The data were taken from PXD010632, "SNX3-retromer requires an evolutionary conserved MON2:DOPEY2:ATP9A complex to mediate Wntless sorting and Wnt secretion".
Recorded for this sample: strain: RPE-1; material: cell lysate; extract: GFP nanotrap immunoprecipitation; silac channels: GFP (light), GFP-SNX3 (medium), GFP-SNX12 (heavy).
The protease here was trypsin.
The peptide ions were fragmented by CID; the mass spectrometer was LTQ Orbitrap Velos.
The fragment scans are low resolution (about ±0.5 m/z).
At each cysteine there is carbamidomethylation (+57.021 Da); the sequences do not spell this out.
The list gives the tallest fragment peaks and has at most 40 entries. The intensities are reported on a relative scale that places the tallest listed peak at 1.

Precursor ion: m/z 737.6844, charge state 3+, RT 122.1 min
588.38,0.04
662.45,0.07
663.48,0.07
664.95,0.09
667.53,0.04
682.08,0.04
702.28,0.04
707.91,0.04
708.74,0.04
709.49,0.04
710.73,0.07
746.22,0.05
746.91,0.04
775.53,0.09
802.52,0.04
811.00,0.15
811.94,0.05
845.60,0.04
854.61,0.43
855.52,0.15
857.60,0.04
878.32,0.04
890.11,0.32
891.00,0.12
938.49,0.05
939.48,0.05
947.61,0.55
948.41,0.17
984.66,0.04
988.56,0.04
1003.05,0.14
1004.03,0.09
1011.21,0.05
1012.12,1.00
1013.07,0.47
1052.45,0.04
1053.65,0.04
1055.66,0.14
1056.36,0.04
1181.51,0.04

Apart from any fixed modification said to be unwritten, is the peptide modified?
Yes, list a heavy SILAC label on K17 and a heavy SILAC label on K18.

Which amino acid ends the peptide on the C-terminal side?
Lysine (K).

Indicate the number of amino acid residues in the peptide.
18 residues long.

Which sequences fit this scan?
1. TSEDASEYFENYIEELK[Label:13C(6)15N(2)]K[Label:13C(6)15N(2)]	0.99

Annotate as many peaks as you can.
662.45 is y5, 664.95 is y10^2, 811.00 is y12^2, 854.61 is y13^2, 890.11 is y14^2, 947.61 is y15^2, 1012.12 is y16^2, 1055.66 is y17^2, 1003.05 is y16-H2O^2, 702.28 is b7-H2O, 775.53 is y6 or b13^2